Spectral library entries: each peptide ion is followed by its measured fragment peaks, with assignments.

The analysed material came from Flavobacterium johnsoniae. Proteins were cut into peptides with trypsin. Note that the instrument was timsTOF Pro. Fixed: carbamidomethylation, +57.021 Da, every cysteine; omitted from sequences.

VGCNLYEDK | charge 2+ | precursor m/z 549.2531
252.134 7; 267.109 8; 274.100 11; 299.124 8; 319.176 19
340.166 7; 362.135 8; 373.174 29 y3-H2O; 379.126 7; 386.163 7
388.189 7; 391.188 18 y3; 408.207 8; 426.264 7; 435.196 7
443.215 13; 460.282 7; 462.711 10; 464.221 8; 475.230 23
482.233 63; 503.204 10; 516.220 10; 521.178 9; 522.243 22
525.278 10; 532.755 9; 535.254 8; 540.705 9; 541.261 7
551.286 27; 553.303 8; 554.248 63 y4; 561.264 8; 573.201 8
595.322 76; 610.278 8; 635.271 10; 638.283 7; 645.416 8
649.259 7; 658.333 12; 666.354 27; 667.339 100 y5; 705.350 8
737.258 14; 737.395 91; 760.253 9; 781.370 20 y6; 807.445 19
822.379 10; 824.431 70; 829.300 20; 838.362 8; 860.465 11
891.372 10; 896.469 17; 911.458 95; 920.395 8; 925.379 9
941.406 39 y7; 981.413 14 y8-NH3; 998.430 72 y8; 1033.518 18
Estimated confidence: confident

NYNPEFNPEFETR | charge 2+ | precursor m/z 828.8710
276.162 15 y2; 278.110 29 b2; 280.118 15; 343.122 14; 358.106 15
374.148 16 b3-H2O; 386.117 15; 392.158 53 b3; 403.146 18; 404.253 15
558.702 24; 567.683 13; 593.227 22; 605.301 24; 633.293 61 y10++
636.788 18; 644.801 17; 653.308 20; 658.373 15; 667.281 16
681.793 17 y11-NH3++; 718.332 25; 725.019 25; 748.290 51 b6-NH3; 754.884 15
765.331 14 b6; 770.385 26; 775.395 24; 777.343 44; 778.378 90 y6
781.390 24; 783.928 26; 793.311 29; 809.272 32; 809.518 23
813.837 22; 814.917 25; 816.387 15; 824.905 27; 831.367 21
831.641 24; 833.386 20; 843.358 32; 850.662 18; 860.417 17
897.391 15; 947.362 13; 1015.919 22; 1020.536 14; 1023.498 17
1039.497 23 y8; 1043.013 13; 1061.994 18; 1089.576 14; 1149.595 16
1157.592 21; 1168.528 30 y9; 1189.585 13; 1265.577 46 y10; 1345.587 17
1379.626 100 y11; 1381.628 19; 1396.666 29; 1657.733 96
Estimated confidence: confident

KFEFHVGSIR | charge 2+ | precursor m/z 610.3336
235.146 1; 288.202 1 y2; 405.213 2 b3; 432.257 3 y4; 463.249 1
513.224 1; 517.335 3; 531.326 6 y5; 532.266 2; 535.264 5 b4-NH3
545.284 1; 546.281 5 y9++; 551.283 1; 554.293 2; 580.313 1
586.343 1; 668.387 10 y6; 689.327 4 b5; 761.421 3; 788.415 2 b6
815.452 8 y7; 924.471 3; 944.489 7 y8; 980.450 2; 980.510 1
995.513 2; 1018.492 1; 1091.551 5 y9; 1095.570 4; 1202.631 13
1206.650 2; 1219.658 100 precursor
Estimated confidence: confident